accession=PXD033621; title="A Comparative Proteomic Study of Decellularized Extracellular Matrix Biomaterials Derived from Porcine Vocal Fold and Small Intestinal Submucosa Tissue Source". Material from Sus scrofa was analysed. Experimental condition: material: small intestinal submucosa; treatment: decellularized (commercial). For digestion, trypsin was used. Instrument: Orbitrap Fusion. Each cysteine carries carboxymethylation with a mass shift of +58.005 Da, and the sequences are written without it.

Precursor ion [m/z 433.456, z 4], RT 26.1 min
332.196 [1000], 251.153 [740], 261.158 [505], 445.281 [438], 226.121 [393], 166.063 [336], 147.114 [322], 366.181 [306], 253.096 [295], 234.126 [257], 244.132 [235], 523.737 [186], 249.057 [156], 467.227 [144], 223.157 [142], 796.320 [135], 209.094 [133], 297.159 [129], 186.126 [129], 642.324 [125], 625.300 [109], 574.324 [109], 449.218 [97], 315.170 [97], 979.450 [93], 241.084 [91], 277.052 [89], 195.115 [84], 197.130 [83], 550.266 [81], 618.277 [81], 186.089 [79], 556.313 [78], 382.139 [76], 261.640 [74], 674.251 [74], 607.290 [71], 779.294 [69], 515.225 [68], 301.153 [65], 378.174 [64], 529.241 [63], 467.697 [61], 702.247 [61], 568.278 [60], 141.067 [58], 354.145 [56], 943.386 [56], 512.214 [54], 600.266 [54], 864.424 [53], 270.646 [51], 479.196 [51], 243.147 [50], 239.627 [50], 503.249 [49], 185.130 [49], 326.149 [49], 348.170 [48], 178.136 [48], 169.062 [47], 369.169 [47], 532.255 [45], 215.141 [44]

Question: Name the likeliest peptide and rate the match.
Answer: IHDTTGKDCQEIANK (confidence 99%)

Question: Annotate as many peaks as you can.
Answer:
* 147.11 = y1
* 185.13 = internal-IA
* 186.09 = internal-AN
* 186.13 = internal-GK
* 223.16 = a2
* 243.15 = y2-H2O
* 244.13 = y2-NH3
* 249.06 = internal-DC-CO
* 251.15 = b2
* 253.10 = internal-HD
* 261.16 = y2
* 277.05 = internal-DC
* 301.15 = internal-GKD
* 315.17 = y3-NH3
* 332.20 = y3
* 348.17 = b3-H2O
* 354.15 = internal-HDT
* 366.18 = b3
* 445.28 = y4
* 449.22 = b4-H2O
* 467.23 = b4
* 515.23 = b9^2
* 550.27 = b5-H2O
* 556.31 = y5-H2O
* 568.28 = b5
* 574.32 = y5
* 607.29 = b6-H2O
* 625.30 = b6